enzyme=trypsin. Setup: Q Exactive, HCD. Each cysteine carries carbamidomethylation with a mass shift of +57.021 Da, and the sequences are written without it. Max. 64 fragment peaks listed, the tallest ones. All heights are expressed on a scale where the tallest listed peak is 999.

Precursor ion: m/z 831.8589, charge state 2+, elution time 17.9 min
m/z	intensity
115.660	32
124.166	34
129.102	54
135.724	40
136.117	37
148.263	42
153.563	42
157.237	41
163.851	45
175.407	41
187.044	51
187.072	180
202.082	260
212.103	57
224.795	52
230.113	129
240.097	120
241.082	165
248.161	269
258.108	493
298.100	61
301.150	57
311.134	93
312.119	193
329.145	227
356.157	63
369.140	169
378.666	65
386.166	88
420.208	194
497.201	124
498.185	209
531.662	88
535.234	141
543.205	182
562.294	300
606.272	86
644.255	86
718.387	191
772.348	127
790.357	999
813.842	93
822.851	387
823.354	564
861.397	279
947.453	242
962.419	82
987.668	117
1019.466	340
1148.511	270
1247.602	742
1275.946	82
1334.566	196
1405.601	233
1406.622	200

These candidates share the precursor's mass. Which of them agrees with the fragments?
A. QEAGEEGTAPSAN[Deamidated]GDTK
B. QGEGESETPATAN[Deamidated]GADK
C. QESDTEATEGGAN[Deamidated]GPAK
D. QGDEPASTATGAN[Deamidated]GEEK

The answer is QEAGEEGTAPSAN[Deamidated]GDTK, option A.

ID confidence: very strong
Ions assigned: y1-H2O+ (129.102), internal-GE (187.072), a2+ (230.113), b2-H2O+ (240.097), b2-NH3+ (241.082), y2+ (248.161), b2+ (258.108), a3+ (301.150), b3-H2O+ (311.134), b3-NH3+ (312.119), b3+ (329.145), b4-NH3+ (369.140), b4+ (386.166), y4+ (420.208), b5-H2O+ (497.201), b5-NH3+ (498.185), y5+ (535.234), internal-PSAN[Deamidated]GD (543.205), y6+ (606.272), b6+ (644.255), y8-H2O+ (772.348), y8+ (790.357), prec-H2O++ (822.851), prec-NH3++ (823.354), y9+ (861.397), y11+ (1019.466), y12+ (1148.511), y14+ (1334.566), y15+ (1405.601)